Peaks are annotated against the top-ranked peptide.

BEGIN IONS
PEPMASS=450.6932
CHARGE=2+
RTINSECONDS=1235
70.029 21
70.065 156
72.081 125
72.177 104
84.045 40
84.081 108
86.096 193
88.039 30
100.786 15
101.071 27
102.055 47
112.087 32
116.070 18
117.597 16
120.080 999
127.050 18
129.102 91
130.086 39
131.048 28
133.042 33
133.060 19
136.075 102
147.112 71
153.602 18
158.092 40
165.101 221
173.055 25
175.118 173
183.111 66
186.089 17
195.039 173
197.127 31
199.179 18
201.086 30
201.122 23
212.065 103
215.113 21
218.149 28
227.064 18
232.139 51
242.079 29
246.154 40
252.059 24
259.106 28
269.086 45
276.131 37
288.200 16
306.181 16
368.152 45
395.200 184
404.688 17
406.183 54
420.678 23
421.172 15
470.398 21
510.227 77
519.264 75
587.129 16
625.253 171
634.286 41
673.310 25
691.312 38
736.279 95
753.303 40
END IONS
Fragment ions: 120.080 = immonium F, 395.200 = y3, 175.118 = y1, 625.253 = y5, 136.075 = immonium Y, 736.279 = y6-NH3, 510.227 = y4, 232.139 = y2, 368.152 = y6-H2O++, 84.045 = immonium Q-NH3, 158.092 = y1-NH3, 753.303 = y6, 276.131 = b2, 112.087 = immonium R-NH3, 88.039 = immonium D, 259.106 = b2-NH3, 101.071 = immonium Q, 215.113 = y2-NH3
Proposed sequence: FQDDYGR
Reliability: 99%
Modifications: none
Elemental formula: C39H53N11O14
Monoisotopic mass: 899.3773 Da
Mass error: -6.1 ppm
Intensity explained: 48%
Cleavages seen: 6 of 6
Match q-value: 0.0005
Organism: Nitrospira moscoviensis
Observed mass: 899.372 Da
Residues the ladder does not order: none

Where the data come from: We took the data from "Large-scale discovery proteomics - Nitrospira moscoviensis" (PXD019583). Organism: Nitrospira moscoviensis. The proteins had been digested by trypsin. The peptides were measured on Q Exactive.